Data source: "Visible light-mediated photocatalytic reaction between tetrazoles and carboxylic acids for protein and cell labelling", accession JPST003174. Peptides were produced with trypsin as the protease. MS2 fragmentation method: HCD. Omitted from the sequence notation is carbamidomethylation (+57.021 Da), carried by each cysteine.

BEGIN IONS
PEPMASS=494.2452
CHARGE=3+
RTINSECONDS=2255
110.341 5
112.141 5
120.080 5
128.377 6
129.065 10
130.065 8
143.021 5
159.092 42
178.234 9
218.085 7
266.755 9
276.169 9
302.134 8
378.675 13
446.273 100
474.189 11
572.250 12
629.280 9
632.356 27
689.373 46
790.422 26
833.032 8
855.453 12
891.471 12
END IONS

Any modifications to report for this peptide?
No, there is none to report.

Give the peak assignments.
276.169 y2, 446.273 y4, 632.356 y5, 689.373 y6, 790.422 y7, 891.471 y8, 129.065 b2, 572.250 b6-H2O, 159.092 W immonium

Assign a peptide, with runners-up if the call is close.
AGTTCVTTGWGLTR (almost certain)

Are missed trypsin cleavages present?
No missed sites.

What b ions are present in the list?
b2.

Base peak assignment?
What appears at m/z 446.273 is y4, namely the last 4 residues (GLTR), charge 1+.